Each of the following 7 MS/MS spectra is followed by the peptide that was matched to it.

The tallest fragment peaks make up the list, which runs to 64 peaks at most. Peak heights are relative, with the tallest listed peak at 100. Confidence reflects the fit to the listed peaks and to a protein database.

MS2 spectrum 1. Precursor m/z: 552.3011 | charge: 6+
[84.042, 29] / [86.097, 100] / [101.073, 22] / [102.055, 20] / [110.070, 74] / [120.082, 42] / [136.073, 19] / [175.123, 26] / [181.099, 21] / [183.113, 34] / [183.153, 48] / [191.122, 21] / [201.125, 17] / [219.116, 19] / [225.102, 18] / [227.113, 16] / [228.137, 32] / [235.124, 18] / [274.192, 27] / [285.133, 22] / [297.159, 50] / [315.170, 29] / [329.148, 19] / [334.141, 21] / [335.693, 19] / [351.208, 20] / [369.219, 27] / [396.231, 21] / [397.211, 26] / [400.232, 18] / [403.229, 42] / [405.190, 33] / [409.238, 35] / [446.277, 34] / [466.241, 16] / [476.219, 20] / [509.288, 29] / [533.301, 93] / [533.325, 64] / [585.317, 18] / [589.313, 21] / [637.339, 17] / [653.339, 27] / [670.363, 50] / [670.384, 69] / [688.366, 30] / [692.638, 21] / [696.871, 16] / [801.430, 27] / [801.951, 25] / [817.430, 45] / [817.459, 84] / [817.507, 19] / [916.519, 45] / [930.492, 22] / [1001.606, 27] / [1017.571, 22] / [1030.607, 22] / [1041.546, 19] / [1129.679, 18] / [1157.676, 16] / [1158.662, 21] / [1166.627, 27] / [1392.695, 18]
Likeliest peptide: LNSVQSSERPLFLVHPIEGSTTVFHSLASR
Probability: 0.90
Fragment assignments: y(1) at 175.123; y(4) at 446.277; y(5) at 533.301; y(6) at 670.363; y(6)^2 at 335.693; y(7) at 817.430; y(8) at 916.519; y(9) at 1017.571; y(9)^2 at 509.288; y(15)^2 at 801.430; b(2) at 228.137; b(3) at 315.170; y(6)-17 at 653.339; b(3)-18 at 297.159; b(4)-18 at 396.231; b(4)-17 at 397.211; imm. L/I at 86.097; imm. Q at 101.073; imm. E at 102.055; imm. H at 110.070; imm. F at 120.082

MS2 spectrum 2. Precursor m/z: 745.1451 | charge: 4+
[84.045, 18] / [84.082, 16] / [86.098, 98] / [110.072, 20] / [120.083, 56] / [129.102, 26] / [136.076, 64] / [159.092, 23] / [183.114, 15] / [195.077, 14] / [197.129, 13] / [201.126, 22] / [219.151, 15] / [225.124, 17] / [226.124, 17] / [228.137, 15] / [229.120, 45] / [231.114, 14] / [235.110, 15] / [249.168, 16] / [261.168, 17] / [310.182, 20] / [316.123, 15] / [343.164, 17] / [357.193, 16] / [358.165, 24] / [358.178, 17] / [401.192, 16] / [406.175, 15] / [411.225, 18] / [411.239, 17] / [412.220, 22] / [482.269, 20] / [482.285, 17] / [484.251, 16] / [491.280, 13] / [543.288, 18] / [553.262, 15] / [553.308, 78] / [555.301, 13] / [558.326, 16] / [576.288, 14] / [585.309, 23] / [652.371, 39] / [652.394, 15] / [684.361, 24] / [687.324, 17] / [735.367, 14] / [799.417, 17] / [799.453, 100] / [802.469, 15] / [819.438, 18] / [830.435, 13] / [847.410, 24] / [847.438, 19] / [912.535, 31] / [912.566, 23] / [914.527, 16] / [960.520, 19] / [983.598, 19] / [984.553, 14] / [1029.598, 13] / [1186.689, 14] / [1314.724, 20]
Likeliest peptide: LDELGGVYLQFEEGLETTALFVAATYK
Probability: 0.90
Fragment assignments: y(2) at 310.182; y(3) at 411.225; y(4) at 482.269; y(5) at 553.308; y(6) at 652.371; y(7) at 799.453; y(8) at 912.535; y(12) at 1314.724; b(2) at 229.120; b(3) at 358.165; b(7) at 684.361; b(8) at 847.410; b(9) at 960.520; y(1)-18 at 129.102; a(2) at 201.126; a(8) at 819.438; internal-LGG at 228.137; imm. E-18 at 84.045; imm. K-17 at 84.082; imm. L/I at 86.098; imm. F at 120.083; imm. Y at 136.076

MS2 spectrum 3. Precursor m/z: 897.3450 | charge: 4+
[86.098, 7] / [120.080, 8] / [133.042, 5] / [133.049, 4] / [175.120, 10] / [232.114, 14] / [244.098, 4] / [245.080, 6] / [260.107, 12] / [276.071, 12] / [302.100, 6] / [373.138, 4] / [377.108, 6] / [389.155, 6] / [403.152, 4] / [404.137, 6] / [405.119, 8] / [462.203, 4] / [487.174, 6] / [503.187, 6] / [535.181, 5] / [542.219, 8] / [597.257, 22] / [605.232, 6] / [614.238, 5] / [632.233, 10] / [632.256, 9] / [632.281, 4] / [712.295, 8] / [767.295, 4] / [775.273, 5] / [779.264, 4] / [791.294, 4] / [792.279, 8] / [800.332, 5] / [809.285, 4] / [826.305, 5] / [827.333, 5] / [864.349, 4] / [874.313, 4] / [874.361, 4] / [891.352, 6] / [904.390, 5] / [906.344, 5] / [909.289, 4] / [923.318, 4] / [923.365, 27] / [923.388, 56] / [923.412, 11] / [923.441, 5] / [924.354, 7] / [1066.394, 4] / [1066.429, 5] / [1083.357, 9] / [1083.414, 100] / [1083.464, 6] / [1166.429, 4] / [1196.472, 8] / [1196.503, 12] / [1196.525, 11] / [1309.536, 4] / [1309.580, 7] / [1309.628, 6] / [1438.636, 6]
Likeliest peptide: C(cam)VENEC(cam)VC(cam)DEGFTGEDC(cam)SELIC(cam)PNDC(cam)FDR
Probability: 0.90
Fragment assignments: y(1) at 175.120; y(4) at 597.257; y(6) at 826.305; y(7) at 923.365; y(8) at 1083.414; y(9) at 1196.472; y(10) at 1309.580; y(11) at 1438.636; b(2) at 260.107; b(3) at 389.155; b(4) at 503.187; b(5) at 632.233; b(6) at 792.279; b(7) at 891.352; y(6)-17 at 809.285; y(7)-17 at 906.344; y(8)-17 at 1066.394; b(5)-18 at 614.238; b(7)-17 at 874.313; a(1) at 133.042; a(2) at 232.114; internal-DE at 245.080; internal-DEG at 302.100; internal-ENE at 373.138; imm. L/I at 86.098; imm. F at 120.080

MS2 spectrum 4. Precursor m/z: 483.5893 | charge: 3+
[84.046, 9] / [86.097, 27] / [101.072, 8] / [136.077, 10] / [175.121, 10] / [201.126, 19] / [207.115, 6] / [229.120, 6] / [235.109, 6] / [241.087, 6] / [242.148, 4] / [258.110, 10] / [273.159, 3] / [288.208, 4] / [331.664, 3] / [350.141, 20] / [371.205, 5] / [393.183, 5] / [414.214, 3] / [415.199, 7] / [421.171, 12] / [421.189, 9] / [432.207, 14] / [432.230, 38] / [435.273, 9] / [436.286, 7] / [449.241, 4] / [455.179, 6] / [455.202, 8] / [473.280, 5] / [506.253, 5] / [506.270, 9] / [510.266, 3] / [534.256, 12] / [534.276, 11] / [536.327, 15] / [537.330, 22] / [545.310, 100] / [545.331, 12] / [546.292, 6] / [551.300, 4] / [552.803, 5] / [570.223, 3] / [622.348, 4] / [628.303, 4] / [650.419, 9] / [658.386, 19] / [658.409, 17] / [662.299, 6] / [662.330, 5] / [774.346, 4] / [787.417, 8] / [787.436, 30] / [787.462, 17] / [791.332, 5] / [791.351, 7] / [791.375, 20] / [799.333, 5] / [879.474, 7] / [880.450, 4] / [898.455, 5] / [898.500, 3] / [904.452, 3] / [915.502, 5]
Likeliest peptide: YADALQEIIQER
Probability: 0.99
Fragment assignments: y(1) at 175.121; y(3) at 432.230; y(4) at 545.310; y(4)^2 at 273.159; y(5) at 658.386; y(6) at 787.436; y(7) at 915.502; b(2) at 235.109; b(3) at 350.141; b(4) at 421.171; b(5) at 534.256; b(6) at 662.330; b(7) at 791.351; b(8) at 904.452; y(3)-18 at 414.214; y(3)-17 at 415.199; y(7)-17 at 898.455; y(7)-18^2 at 449.241; y(8)-17^2 at 506.270; b(7)-17 at 774.346; a(2) at 207.115; a(4) at 393.183; internal-QE at 258.110; imm. E-18 at 84.046; imm. L/I at 86.097; imm. Q at 101.072; imm. Y at 136.077

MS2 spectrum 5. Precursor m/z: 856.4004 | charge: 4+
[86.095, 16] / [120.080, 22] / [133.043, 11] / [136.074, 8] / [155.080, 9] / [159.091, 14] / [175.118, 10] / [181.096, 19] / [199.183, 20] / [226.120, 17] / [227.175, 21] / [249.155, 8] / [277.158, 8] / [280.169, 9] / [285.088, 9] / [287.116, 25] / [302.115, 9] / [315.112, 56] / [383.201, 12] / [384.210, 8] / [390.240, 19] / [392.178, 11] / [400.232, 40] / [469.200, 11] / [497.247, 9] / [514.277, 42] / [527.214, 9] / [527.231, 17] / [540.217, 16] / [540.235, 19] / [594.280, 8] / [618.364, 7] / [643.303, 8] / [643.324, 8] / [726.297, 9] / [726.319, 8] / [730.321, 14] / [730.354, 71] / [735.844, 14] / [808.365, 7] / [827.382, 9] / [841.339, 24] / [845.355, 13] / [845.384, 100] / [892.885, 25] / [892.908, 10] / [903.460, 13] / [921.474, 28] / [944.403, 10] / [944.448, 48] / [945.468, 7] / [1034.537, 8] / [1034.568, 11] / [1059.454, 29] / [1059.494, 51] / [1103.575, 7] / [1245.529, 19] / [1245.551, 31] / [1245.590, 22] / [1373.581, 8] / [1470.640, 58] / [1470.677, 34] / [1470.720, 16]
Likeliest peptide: ILYLDSSEIC(cam)FPTVPGC(cam)PGAWDVDSENPQR
Probability: 0.99
Fragment assignments: y(1) at 175.118; y(3) at 400.232; y(4) at 514.277; y(5) at 643.324; y(6) at 730.354; y(7) at 845.384; y(8) at 944.448; y(9) at 1059.454; y(10) at 1245.551; y(12) at 1373.581; y(13) at 1470.677; y(13)^2 at 735.844; y(16)^2 at 892.885; b(2) at 227.175; b(3) at 390.240; b(8) at 921.474; b(9) at 1034.537; y(3)-17 at 383.201; y(4)-17 at 497.247; b(8)-18 at 903.460; a(2) at 199.183; internal-PQ at 226.120; internal-LY at 277.158; internal-WD at 302.115; internal-PGC(cam) at 315.112; internal-PGAWD at 527.231; imm. L/I at 86.095; imm. F at 120.080; imm. C(cam) at 133.043; imm. Y at 136.074; imm. W at 159.091

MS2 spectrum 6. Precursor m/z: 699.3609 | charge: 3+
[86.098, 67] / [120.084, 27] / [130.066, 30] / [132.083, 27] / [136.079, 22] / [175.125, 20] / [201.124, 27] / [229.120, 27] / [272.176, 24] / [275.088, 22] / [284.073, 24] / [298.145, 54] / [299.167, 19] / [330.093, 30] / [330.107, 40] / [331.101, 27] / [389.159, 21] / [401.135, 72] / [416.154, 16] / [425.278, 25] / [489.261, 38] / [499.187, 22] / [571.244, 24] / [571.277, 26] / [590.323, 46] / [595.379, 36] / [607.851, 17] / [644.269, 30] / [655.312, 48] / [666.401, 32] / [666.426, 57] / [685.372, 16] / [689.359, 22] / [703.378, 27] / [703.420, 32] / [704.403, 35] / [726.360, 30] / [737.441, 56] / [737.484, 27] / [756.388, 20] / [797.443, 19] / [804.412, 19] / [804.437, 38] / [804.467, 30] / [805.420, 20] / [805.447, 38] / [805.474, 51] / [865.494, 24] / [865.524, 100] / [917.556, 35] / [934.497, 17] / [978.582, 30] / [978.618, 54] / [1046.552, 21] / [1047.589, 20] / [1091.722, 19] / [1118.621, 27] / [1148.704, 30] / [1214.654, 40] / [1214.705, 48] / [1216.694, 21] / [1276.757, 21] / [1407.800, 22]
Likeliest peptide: DLC(cam)NWMQGLLQAAGLHIR
Probability: 0.90
Fragment assignments: y(5) at 595.379; y(6) at 666.401; y(7) at 737.441; y(8) at 865.494; y(9) at 978.582; y(11) at 1148.704; y(12) at 1276.757; y(13) at 1407.800; y(13)^2 at 704.403; y(14)^2 at 797.443; y(16)^2 at 934.497; b(2) at 229.120; b(3) at 389.159; a(2) at 201.124; imm. L/I at 86.098

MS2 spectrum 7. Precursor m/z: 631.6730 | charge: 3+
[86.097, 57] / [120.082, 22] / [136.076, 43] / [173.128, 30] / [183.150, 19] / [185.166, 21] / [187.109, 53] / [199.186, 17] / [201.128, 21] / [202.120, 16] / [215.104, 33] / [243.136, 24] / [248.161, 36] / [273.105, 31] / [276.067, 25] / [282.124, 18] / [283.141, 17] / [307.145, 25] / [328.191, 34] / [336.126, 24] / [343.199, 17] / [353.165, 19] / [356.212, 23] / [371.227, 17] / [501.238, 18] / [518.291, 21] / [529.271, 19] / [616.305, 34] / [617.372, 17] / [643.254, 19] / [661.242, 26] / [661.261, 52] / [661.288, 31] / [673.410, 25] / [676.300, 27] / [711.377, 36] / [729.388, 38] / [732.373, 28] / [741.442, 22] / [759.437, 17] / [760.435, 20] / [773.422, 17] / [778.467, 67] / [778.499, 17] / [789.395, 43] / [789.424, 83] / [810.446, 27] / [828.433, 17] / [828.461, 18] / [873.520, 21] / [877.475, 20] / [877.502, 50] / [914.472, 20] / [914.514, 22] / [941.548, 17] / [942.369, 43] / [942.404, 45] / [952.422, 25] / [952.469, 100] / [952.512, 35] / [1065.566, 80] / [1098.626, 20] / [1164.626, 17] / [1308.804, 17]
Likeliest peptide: SLGETQLVLYGDVEELK
Probability: 0.90
Fragment assignments: y(4) at 518.291; y(6) at 732.373; y(7) at 789.395; y(8) at 952.469; y(9) at 1065.566; y(10) at 1164.626; b(2) at 201.128; b(6) at 616.305; b(7) at 729.388; b(8) at 828.433; b(9) at 941.548; y(3)-18 at 371.227; b(7)-18 at 711.377; b(8)-18 at 810.446; a(2) at 173.128; internal-YGD at 336.126; internal-TQL at 343.199; imm. L/I at 86.097; imm. Y at 136.076

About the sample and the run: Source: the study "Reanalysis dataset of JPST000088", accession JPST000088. The material is from Homo sapiens. Raw data were re-searched with three search engines and a combined score under target-decoy FDR control. Runs are repeated analyses of the same fibroblast line, with no experimental groups. Proteins were proteolysed with trypsin. Acquisition was done on TripleTOF 5600.